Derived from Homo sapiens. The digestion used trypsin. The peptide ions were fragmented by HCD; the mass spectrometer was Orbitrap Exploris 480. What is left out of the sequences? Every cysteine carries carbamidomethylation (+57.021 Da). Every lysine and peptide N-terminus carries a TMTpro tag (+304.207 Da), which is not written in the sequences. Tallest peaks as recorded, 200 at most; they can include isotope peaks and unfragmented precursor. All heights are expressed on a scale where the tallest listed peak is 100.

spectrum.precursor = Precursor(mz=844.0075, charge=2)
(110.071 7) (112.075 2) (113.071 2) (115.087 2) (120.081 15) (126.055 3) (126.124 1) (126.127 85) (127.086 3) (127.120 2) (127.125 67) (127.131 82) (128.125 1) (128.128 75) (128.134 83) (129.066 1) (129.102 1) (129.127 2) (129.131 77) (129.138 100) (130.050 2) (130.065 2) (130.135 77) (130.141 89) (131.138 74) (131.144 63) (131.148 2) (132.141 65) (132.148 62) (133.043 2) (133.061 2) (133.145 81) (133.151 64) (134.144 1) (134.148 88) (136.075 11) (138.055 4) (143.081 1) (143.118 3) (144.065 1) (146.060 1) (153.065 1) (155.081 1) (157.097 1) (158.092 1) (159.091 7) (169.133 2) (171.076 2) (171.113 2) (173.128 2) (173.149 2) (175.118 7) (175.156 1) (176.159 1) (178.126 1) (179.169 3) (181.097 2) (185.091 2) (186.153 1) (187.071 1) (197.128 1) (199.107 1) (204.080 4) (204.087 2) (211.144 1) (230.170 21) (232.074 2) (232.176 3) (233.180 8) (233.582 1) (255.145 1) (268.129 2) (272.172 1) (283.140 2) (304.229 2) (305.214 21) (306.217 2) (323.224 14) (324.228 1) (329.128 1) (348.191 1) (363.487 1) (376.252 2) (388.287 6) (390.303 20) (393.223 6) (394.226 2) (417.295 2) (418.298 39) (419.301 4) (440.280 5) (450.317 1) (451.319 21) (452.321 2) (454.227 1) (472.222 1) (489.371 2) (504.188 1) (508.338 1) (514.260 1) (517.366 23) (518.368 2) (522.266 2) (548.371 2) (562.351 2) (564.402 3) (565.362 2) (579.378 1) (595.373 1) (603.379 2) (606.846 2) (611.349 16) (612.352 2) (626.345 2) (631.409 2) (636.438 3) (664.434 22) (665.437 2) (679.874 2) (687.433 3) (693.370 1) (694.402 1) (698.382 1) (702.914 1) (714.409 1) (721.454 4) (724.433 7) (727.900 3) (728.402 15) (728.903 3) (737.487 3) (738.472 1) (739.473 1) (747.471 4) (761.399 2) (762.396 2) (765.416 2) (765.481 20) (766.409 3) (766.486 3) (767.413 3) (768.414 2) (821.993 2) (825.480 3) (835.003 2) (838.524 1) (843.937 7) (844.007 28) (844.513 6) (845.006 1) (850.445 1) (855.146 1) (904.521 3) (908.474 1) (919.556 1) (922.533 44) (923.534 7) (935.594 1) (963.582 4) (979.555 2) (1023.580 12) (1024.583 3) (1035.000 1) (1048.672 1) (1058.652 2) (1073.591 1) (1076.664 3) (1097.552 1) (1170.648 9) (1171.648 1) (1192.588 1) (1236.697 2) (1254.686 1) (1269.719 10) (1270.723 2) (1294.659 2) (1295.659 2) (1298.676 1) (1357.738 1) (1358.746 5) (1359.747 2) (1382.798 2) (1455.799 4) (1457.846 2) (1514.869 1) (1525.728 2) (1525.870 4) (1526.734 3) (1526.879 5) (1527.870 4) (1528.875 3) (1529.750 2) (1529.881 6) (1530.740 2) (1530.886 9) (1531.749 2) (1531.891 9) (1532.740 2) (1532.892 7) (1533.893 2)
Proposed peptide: IVFTPTICK [99%]
Theoretical neutral mass: 1686.0035 Da
Precursor mass error: -1.8 ppm
Share of listed intensity explained: 82%
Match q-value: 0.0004
Protein match: Latent-transforming growth factor beta-binding protein 2 (LTBP2, Q14767)
Species: Homo sapiens
Precursor neutral mass: 1686.000 Da
Stretches of unproven order: none
What each peak is: y1 at 451.319; y2 at 611.349; y3 at 724.433; y4 at 825.480; y5 at 922.533; y6 at 1023.580; y7 at 1170.648; y8 at 1269.719; b1 at 418.298; b2 at 517.366; b3 at 664.434; b4 at 765.481; b6 at 963.582; b7 at 1076.664; b8 at 1236.697; y5-H2O at 904.521; b4-H2O at 747.471; b7-H2O at 1058.652; a1 at 390.303; a2 at 489.371; a3 at 636.438; a4 at 737.487; a7 at 1048.672; p-H2O++ at 835.003; p++ at 844.007; internal-TP-CO at 171.113; internal-TP-H2O at 181.097; internal-TP at 199.107; internal-VFT at 348.191; internal-PTIC at 472.222; imm. F at 120.081; imm. C(cam) at 133.043; tag ion at 305.214; tag reporter at 126.124; tag reporter at 126.127; tag reporter at 127.120; tag reporter at 127.125; tag reporter at 127.131; tag reporter at 128.125; tag reporter at 128.128; tag reporter at 128.134; tag reporter at 129.127; tag reporter at 129.131; tag reporter at 129.138; tag reporter at 130.135; tag reporter at 130.141; tag reporter at 131.138; tag reporter at 131.144; tag reporter at 131.148; tag reporter at 132.141; tag reporter at 132.148; tag reporter at 133.145; tag reporter at 133.151; tag reporter at 134.144; tag reporter at 134.148; tag ion isotope at 306.217; b1 isotope at 419.301; y1 isotope at 452.321; b2 isotope at 518.368; y2 isotope at 612.352; b3 isotope at 665.437; b4 isotope at 766.486; p++ isotope at 844.513; y5 isotope at 923.534; y6 isotope at 1024.583; y7 isotope at 1171.648; y8 isotope at 1270.723